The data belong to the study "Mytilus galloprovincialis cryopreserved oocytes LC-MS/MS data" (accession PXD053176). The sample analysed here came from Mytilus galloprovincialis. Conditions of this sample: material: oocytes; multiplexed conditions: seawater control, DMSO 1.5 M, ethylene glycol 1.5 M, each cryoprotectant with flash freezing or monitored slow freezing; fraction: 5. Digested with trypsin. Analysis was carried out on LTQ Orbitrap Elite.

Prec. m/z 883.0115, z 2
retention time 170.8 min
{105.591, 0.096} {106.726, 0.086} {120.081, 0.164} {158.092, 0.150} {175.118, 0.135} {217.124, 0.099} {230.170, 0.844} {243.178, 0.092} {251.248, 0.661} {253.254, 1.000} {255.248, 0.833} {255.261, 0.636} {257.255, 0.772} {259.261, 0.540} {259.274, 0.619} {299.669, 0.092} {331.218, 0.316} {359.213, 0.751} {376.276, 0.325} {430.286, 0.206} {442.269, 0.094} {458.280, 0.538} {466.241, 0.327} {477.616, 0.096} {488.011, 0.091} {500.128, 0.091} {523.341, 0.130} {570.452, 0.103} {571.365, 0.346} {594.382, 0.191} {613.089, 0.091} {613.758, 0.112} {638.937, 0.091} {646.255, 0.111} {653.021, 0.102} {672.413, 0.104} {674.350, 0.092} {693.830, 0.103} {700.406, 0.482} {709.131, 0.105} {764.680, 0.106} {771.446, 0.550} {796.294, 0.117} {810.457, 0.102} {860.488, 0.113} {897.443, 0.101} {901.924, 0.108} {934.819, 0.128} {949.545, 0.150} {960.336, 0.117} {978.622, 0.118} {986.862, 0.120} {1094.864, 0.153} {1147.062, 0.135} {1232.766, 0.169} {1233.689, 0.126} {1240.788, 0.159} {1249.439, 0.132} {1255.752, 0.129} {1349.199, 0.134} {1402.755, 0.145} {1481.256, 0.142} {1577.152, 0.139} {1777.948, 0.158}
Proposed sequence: [+229.1629]-EVIEAIAESAFK[+229.1629]
Reliability: near certain, 99%
Explained intensity: 33%; Bonds covered: 9 of 11; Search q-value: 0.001; Protein match: Phosphoinositide phospholipase C (MGAL_10B063215, A0A8B6GJX6); Location: 121-132; Species: Mytilus galloprovincialis; Residues the ladder does not order: I6-A7, E8-S9
Ions assigned:
{105.591, 0.096}[none] {106.726, 0.086}[none] {120.081, 0.164}[immonium F] {158.092, 0.150}[none] {175.118, 0.135}[none] {217.124, 0.099}[none] {230.170, 0.844}[cleaved tag] {243.178, 0.092}[none] {251.248, 0.661}[none] {253.254, 1.000}[none] {255.248, 0.833}[none] {255.261, 0.636}[none] {257.255, 0.772}[none] {259.261, 0.540}[none] {259.274, 0.619}[none] {299.669, 0.092}[none] {331.218, 0.316}[a1] {359.213, 0.751}[b1] {376.276, 0.325}[y1] {430.286, 0.206}[a2] {442.269, 0.094}[none] {458.280, 0.538}[b2] {466.241, 0.327}[none] {477.616, 0.096}[none] {488.011, 0.091}[none] {500.128, 0.091}[none] {523.341, 0.130}[y2] {570.452, 0.103}[none] {571.365, 0.346}[b3] {594.382, 0.191}[y3] {613.089, 0.091}[none] {613.758, 0.112}[none] {638.937, 0.091}[none] {646.255, 0.111}[none] {653.021, 0.102}[none] {672.413, 0.104}[a4] {674.350, 0.092}[none] {693.830, 0.103}[none] {700.406, 0.482}[b4] {709.131, 0.105}[none] {764.680, 0.106}[none] {771.446, 0.550}[b5] {796.294, 0.117}[none] {810.457, 0.102}[y5] {860.488, 0.113}[none] {897.443, 0.101}[none] {901.924, 0.108}[none] {934.819, 0.128}[none] {949.545, 0.150}[none] {960.336, 0.117}[none] {978.622, 0.118}[none] {986.862, 0.120}[none] {1094.864, 0.153}[none] {1147.062, 0.135}[none] {1232.766, 0.169}[none] {1233.689, 0.126}[none] {1240.788, 0.159}[none] {1249.439, 0.132}[none] {1255.752, 0.129}[none] {1349.199, 0.134}[none] {1402.755, 0.145}[none] {1481.256, 0.142}[none] {1577.152, 0.139}[none] {1777.948, 0.158}[none]